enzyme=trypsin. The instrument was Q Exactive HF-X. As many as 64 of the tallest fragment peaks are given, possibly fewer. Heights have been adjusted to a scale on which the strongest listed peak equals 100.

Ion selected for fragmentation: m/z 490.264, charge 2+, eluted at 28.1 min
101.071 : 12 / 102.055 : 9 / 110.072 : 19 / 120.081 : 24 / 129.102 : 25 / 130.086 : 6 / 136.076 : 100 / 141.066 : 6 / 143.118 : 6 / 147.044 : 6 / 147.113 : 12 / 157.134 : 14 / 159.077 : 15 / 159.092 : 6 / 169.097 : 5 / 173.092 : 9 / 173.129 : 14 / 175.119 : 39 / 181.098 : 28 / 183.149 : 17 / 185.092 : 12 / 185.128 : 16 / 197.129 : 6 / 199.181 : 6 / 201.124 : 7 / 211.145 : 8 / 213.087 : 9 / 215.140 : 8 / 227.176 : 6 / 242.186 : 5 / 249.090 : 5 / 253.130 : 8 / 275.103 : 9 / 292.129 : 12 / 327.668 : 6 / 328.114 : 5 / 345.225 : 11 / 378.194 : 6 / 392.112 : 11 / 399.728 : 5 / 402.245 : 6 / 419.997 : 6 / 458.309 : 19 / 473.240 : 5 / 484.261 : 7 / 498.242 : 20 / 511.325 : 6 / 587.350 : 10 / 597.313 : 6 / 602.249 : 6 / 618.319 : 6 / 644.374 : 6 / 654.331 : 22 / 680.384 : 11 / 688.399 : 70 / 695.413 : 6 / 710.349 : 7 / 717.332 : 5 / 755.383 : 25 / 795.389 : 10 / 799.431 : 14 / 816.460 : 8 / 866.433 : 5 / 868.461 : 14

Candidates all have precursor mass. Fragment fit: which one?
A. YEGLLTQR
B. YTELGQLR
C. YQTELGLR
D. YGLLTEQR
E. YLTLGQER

Candidate C.

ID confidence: high, 99%
Ion assignments: 101.071 = Q immonium | 102.055 = E immonium | 136.076 = Y immonium | 175.119 = y1 | 275.103 = b2-NH3 | 292.129 = b2 | 345.225 = y3 | 399.728 = y7-H2O²⁺ | 458.309 = y4 | 587.350 = y5 | 688.399 = y6 | 799.431 = y7-NH3 | 816.460 = y7